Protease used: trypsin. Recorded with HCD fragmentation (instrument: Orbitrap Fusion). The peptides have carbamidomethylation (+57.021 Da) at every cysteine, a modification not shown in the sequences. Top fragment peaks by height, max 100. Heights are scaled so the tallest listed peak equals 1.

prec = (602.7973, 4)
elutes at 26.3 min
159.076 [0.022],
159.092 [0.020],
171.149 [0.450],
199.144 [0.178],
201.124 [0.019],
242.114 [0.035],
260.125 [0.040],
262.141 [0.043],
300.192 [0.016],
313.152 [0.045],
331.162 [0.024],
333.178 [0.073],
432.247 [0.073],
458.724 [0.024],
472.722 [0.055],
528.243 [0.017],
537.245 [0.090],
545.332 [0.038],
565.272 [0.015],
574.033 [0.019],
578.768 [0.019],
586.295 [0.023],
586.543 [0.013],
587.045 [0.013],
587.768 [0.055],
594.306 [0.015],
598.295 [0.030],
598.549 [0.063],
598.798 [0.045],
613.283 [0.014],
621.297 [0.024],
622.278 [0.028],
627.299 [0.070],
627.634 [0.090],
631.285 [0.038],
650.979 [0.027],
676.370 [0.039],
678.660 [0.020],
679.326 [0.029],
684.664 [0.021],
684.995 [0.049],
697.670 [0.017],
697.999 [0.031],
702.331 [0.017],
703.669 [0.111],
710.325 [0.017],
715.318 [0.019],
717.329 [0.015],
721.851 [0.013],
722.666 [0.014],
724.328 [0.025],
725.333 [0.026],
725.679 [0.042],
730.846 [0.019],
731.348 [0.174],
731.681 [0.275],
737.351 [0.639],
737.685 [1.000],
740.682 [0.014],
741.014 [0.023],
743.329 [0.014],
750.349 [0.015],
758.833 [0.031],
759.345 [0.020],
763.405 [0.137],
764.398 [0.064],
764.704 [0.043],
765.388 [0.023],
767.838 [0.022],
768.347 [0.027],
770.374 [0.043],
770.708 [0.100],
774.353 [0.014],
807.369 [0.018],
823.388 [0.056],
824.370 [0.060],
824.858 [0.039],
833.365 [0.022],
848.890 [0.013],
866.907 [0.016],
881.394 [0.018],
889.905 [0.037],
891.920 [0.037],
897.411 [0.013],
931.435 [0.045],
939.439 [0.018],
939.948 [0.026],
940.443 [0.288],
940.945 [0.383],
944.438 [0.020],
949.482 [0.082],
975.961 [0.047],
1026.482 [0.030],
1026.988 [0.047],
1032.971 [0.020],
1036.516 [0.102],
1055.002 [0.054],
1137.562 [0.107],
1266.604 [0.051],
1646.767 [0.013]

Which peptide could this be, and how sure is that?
{"VVTGTAPHGQGHETSWSMIVADK": "very strong, 99%"}

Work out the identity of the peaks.
159.076 → internal-TG
159.092 → immonium W
171.149 → a2
199.144 → b2
201.124 → internal-VT
242.114 → internal-TGT-H2O
260.125 → internal-TGT
262.141 → y2
300.192 → b3
331.162 → internal-TGTA
333.178 → y3
432.247 → y4
545.332 → y5
598.295 → precursor-H2O 4+
598.549 → precursor-NH3 4+
598.798 → precursor-NH3 4+ M+1
627.299 → y17 3+
627.634 → y17 3+ M+1
650.979 → y18 3+
676.370 → y6
684.664 → y19 3+
684.995 → y19 3+ M+1
702.331 → y12 2+
703.669 → y20 3+
730.846 → y13 2+
737.351 → y21 3+
737.685 → y21 3+ M+1
763.405 → b8
770.374 → y22 3+
770.708 → y22 3+ M+1
823.388 → b16 2+
866.907 → b17 2+
891.920 → y16 2+
931.435 → y17-H2O 2+
940.443 → y17 2+
940.945 → y17 2+ M+1
949.482 → y8
975.961 → y18 2+
1026.482 → y19 2+
1026.988 → y19 2+ M+1
1036.516 → y9
1055.002 → y20 2+
1137.562 → y10
1266.604 → y11